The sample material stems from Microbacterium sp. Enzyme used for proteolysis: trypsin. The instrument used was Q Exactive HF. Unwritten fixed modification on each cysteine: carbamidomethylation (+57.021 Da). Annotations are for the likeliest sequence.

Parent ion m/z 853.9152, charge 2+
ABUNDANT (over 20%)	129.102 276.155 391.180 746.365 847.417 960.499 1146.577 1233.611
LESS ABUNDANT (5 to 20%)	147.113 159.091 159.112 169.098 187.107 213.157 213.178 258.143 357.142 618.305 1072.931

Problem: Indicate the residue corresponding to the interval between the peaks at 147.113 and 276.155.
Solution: A gap of 129.042 fits glutamate (E), residue mass 129.043.

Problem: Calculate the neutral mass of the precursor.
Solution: In daltons, 1705.816, from (m/z − 1.00728) × 2.

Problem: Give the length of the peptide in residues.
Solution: Peptide length = 16 residues.

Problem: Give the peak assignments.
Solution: 147.113 [y1], 276.155 [y2], 391.180 [y3], 618.305 [y5], 746.365 [y7], 847.417 [y8], 960.499 [y9], 1146.577 [y10], 1233.611 [y11], 187.107 [b2], 129.102 [y1-H2O], 258.143 [y2-H2O], 169.098 [b2-H2O], 159.112 [a2], 159.091 [W immonium]

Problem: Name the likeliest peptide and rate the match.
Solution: VSEGTSWITGANIDEK
ID confidence: almost certain
Other possibilities: none close

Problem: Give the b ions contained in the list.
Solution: b2.

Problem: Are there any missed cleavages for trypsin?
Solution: No missed sites.

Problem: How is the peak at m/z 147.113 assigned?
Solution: m/z 147.113 is identified as y1, representing the last residue (K), charge 1+.

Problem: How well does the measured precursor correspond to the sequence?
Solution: Compared with the calculated m/z (853.9152), the error amounts to 0.0 ppm.